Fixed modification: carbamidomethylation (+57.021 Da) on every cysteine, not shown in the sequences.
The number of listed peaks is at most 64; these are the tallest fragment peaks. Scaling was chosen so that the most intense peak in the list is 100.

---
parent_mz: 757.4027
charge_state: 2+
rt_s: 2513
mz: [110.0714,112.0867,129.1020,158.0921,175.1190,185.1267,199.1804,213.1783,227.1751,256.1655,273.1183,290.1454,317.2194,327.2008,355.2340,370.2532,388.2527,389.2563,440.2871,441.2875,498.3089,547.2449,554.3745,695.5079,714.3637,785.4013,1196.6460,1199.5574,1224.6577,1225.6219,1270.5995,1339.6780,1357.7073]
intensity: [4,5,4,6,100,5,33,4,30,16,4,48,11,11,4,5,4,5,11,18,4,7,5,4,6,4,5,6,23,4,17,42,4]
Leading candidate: LLAGLDEVRQEDR [90%]
Modifications: none
Chemical formula: C63H108N20O23
Monoisotopic mass: 1512.7896 Da
Precursor mass error: +0.8 ppm
Share of listed intensity explained: 72%
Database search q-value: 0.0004
Ions assigned:
m/z 175.1190: y1
m/z 290.1454: y2
m/z 547.2449: y4
m/z 227.1751: b2
m/z 355.2340: b4
m/z 1224.6577: b11
m/z 1339.6780: b12
m/z 158.0921: y1-NH3
m/z 273.1183: y2-NH3
m/z 1199.5574: y10-NH3
m/z 1270.5995: y11-NH3
m/z 199.1804: a2
m/z 185.1267: int(LA)
m/z 112.0867: Imm-R-NH3

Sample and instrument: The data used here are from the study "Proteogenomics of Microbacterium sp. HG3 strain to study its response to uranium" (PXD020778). This one is from Microbacterium sp. Experimental condition: strain: HG3. The digest was prepared with trypsin. Instrument of acquisition: Q Exactive HF.